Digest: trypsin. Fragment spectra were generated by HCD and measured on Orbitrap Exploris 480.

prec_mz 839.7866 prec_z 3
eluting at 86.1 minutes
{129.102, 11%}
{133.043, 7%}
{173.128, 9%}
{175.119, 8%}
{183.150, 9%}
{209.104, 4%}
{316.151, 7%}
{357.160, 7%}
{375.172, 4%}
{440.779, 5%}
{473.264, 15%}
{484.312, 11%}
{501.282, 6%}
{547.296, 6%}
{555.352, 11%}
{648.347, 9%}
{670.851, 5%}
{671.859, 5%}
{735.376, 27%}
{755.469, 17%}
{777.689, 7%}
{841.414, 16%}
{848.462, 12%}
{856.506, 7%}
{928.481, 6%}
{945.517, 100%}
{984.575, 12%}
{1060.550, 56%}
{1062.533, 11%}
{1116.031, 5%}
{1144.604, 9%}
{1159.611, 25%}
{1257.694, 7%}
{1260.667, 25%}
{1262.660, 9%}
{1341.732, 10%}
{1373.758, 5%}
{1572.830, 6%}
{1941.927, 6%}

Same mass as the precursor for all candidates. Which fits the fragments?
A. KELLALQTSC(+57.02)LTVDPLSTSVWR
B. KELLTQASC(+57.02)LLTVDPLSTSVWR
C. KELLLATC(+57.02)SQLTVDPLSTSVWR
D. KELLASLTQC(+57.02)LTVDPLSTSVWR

Best fit: D
Match counts for b and y ions: 17 for A, 15 for B, 15 for C and 19 for D.

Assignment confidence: 0.99
Matched peaks: y_1 175.119, y_4 547.296, y_5 648.347, y_6 735.376, y_7 848.462, y_8 945.517, y_8^2+ 473.264, y_9 1060.550, y_10 1159.611, y_11 1260.667, y_12 1373.758, b_4 484.312, b_5 555.352, b_7 755.469, b_8 856.506, b_9 984.575, b_10 1144.604, b_11 1257.694, b_14 1572.830, y_8-NH3 928.481, b_12-NH3 1341.732, int TVD 316.151, int C(+57.02)LT-H2O 357.160, int C(+57.02)LT 375.172, imm C(cam) 133.043